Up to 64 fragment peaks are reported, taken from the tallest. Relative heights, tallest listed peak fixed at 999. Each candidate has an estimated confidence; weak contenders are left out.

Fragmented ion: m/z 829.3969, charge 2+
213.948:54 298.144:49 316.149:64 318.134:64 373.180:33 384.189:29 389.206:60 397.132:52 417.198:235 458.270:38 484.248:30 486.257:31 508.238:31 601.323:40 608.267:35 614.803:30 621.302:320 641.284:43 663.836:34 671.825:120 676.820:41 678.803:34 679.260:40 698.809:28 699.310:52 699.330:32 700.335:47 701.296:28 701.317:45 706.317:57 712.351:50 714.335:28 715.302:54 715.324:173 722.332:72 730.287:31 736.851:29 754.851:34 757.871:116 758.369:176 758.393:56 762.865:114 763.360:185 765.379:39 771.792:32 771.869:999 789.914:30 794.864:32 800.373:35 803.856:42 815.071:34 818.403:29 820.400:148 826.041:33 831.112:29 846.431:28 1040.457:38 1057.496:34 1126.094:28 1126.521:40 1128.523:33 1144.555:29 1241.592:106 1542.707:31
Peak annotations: 601.323: y5; 1144.555: y10; 1241.592: y11; 621.302: y11²⁺; 671.825: y12²⁺; 316.149: b3; 417.198: b4; 699.330: b7; 800.373: b8; 1057.496: b10; 715.324: b13²⁺; 1542.707: b14; 771.869: b14²⁺; 712.351: y6-NH3; 1126.521: y10-H2O; 298.144: b3-H2O; 1040.457: b10-NH3; 706.317: b13-H2O²⁺; 762.865: b14-H2O²⁺; 763.360: b14-NH3²⁺; 820.400: parent-H2O²⁺; 384.189: internal-TPGQ; 486.257: internal-KEDL; 641.284: internal-PGQTEQ
Proposed peptides: {"VSETPGQTEQKEDLP": 0.99}
Modified residues: none | Calculated mass: 1656.7843 Da | Precursor mass error: -3.0 ppm | Protein match: Glycophorin B (gypb, D5MTL9) | Location: 71-85 | Neutral mass: 1656.779 Da | Termini: one end was not made by the enzyme | Order taken from the database: V1-E3, G6-Q7, E9-Q10, K11-D13

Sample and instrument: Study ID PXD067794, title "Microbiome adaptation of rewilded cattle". The sample was taken from Bos taurus. Experimental condition: material: feces; setting: rewilded free-ranging herd, forest and coastal foraging; extract: microbial cell protein, in-gel tryptic digest. Protease for the digest: trypsin. Spectrometer: timsTOF Pro.